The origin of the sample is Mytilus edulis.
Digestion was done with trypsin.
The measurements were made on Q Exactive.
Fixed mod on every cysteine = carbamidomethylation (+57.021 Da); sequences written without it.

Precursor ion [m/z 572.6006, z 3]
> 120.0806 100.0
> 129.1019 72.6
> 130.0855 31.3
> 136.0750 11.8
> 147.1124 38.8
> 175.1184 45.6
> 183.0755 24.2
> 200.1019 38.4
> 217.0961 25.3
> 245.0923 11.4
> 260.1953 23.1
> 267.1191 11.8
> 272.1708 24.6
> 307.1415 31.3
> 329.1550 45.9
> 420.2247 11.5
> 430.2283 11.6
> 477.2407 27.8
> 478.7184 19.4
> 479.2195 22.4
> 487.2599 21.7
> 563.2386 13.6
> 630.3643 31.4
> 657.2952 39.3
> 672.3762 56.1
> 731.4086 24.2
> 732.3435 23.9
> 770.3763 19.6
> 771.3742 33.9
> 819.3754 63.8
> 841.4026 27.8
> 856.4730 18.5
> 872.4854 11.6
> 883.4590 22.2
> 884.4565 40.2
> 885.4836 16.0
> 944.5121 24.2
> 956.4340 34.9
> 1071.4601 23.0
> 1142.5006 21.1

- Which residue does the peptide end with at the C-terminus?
  Arginine, R.

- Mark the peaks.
  120.0806	imm F
819.3754	y(7)+
175.1184	y(1)+
956.4340	y(8)+
272.1708	y(2)+
732.3435	y(6)+
1071.4601	y(9)+
479.2195	y(8)++ 13C
487.2599	y(4)+
1142.5006	y(10)+
478.7184	y(8)++
563.2386	y(10)-NH3++
245.0923	b(2)-NH3+

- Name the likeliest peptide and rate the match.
  FNQALADHSNMTNPR
Probability correct: 0.99

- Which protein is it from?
  SRPR (MEDL_50233, A0A8S3TVZ5), residues 525 to 539.

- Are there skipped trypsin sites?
  No missed sites.